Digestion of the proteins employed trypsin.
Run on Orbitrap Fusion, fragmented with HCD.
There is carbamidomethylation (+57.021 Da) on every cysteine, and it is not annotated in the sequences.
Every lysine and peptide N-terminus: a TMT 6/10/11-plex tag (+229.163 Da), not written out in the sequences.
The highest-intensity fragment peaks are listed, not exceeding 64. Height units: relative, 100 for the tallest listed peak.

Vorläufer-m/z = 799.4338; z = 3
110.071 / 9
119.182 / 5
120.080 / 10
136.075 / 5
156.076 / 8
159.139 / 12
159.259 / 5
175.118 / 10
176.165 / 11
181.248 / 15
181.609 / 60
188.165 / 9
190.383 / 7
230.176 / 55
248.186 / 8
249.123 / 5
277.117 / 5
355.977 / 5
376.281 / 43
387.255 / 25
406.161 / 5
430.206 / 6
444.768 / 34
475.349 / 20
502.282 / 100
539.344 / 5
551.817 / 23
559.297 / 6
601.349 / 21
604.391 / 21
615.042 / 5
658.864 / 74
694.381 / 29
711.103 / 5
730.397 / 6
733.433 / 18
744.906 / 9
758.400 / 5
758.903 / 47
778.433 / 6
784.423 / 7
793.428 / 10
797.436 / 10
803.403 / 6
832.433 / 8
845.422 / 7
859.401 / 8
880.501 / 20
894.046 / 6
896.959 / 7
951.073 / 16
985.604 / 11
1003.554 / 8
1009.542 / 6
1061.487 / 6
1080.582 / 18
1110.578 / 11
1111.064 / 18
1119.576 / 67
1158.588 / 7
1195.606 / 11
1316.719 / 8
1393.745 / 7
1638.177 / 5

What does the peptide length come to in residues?
The peptide is 15 residues long.

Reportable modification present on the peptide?
No modification to report.

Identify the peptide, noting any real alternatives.
AKDDDVVDAEFEEVK, probability 99%

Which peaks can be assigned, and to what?
F immonium: 120.080
y1: 376.281
b3^2: 387.255
int(EFE): 406.161
b4^2: 444.768
y2: 475.349
b5^2: 502.282
b6^2: 551.817
b7^2: 601.349
y3: 604.391
b8^2: 658.864
b9^2: 694.381
y4: 733.433
b10^2: 758.903
precursor-H2O^3: 793.428
y12-H2O^2: 803.403
b11^2: 832.433
y5: 880.501
b12^2: 896.959
b5: 1003.554
y6: 1009.542
y7: 1080.582
y8: 1195.606
b8: 1316.719
y10: 1393.745

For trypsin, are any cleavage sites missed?
1 found, after K2.

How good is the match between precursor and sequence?
The m/z should be 799.4315 in theory, so the error is +2.9 ppm.

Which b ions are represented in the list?
b3, b4, b5, b6, b7, b8, b9, b10, b11 and b12.